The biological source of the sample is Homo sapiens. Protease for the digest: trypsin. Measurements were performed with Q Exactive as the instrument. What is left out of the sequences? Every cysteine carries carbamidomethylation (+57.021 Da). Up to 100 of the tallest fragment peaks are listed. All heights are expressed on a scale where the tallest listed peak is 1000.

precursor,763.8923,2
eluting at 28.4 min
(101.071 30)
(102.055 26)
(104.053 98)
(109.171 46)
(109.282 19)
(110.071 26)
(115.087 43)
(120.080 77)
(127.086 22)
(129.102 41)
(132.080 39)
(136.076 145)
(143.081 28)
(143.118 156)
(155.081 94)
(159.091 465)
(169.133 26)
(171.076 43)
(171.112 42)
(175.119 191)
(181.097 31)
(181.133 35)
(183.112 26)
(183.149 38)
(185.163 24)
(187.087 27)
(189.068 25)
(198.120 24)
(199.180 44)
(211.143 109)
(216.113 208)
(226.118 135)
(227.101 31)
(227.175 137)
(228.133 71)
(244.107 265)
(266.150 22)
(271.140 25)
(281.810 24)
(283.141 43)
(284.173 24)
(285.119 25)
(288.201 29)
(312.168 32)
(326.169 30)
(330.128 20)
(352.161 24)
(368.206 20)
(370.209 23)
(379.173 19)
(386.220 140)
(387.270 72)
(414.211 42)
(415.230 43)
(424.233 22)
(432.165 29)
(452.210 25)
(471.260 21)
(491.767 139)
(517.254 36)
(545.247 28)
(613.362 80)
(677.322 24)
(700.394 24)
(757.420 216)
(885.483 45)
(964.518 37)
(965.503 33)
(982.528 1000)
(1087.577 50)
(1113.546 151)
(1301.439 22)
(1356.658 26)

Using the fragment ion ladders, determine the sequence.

Precursor neutral mass is 1525.770 Da (m/z 763.8923, charge state 2+).

y ladder from the C-terminus, baseline water + proton = 19.018:
y1 175.119: +156.101 = R
y2 288.201: +113.082 = L/I
y3 387.270: +99.069 = V
y5 613.362: +226.092 = a gap (could be E + P, in either order)
y6 700.394: +87.032 = S
y7 757.420: +57.026 = G
y8 885.483: +128.063 = Q
y9 982.528: +97.045 = P
y? 1356.658: +374.130 = residues left unassigned
Intact peptide (MH+) less the final y ion: 170.12 = a gap (could be A + V, or G + L/I, in either order)

b ladder as read from the N-terminus, with a proton (1.007) as the base:
b2 171.112: +170.105 = a gap (could be A + V, or G + L/I, in either order)
b3 228.133: +57.021 = G
b4 414.211: +186.078 = W
b5 545.247: +131.036 = M

So far the sequence reads [gap 170.105]GWMPQGS[gap 226.092]VLR, with masses in place of the unread parts. Each L may be isoleucine.

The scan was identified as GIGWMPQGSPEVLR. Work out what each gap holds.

The gap of 170.105 is GI, calculated 170.106.
The gap of 226.092 is PE, calculated 226.095.
Its calculated mass is 1525.771 Da, and the precursor gives 1525.770.

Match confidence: 0.99
Peak labels: 175.12 (y1); 288.20 (y2); 387.27 (y3); 613.36 (y5); 700.39 (y6); 757.42 (y7); 885.48 (y8); 982.53 (y9); 491.77 (y9²⁺); 1356.66 (y12); 171.11 (b2); 228.13 (b3); 414.21 (b4); 545.25 (b5); 370.21 (y7-H2O²⁺); 964.52 (y9-H2O); 965.50 (y9-NH3); 143.12 (a2); 386.22 (a4); 517.25 (a5); 216.11 (internal GW-CO); 226.12 (internal PQ); 227.10 (internal PE); 244.11 (internal GW); 283.14 (internal PQG); 326.17 (internal PEV); 101.07 (Imm-Q); 102.06 (Imm-E); 104.05 (Imm-M); 159.09 (Imm-W)